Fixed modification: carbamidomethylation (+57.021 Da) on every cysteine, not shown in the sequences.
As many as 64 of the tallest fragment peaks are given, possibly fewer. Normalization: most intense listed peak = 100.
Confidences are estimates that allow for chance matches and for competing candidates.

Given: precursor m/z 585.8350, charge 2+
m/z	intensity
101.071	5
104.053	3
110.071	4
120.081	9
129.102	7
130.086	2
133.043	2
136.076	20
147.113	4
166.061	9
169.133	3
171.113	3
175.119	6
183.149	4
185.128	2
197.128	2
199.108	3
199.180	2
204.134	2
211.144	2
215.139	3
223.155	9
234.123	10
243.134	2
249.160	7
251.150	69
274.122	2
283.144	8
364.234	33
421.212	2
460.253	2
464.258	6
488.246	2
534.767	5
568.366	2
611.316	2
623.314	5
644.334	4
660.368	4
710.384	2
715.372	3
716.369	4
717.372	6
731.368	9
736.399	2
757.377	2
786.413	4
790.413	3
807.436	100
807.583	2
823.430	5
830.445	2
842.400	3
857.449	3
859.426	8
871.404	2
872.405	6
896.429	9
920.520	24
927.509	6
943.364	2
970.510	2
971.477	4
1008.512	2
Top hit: LHIPVYTTAR (confidence 99%)
Mass error: -0.2 ppm | Observed mass: 1169.655 Da
Ions assigned: imm(H) at 110.07, imm(Y) at 136.08, internal PV-CO at 169.13, y1 at 175.12, internal IP-CO at 183.15, internal PV at 197.13, internal IP at 211.14, a2 at 223.16, b2 at 251.15, b3 at 364.23, y5 at 611.32, y6 at 710.38, y7-NH3 at 790.41, y7 at 807.44, y8 at 920.52
Likely interfering peptide: LAMAAAGVPTDR (2+), giving b2 at 185.13, y4 at 488.25, y6 at 644.33, y7 at 715.37, y8 at 786.41, y9 at 857.45

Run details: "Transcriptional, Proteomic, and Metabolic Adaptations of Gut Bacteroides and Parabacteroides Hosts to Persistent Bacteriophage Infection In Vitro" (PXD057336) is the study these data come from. The sample was digested using trypsin. The measurements used Orbitrap Exploris 480 as the mass spectrometer and HCD for fragmentation.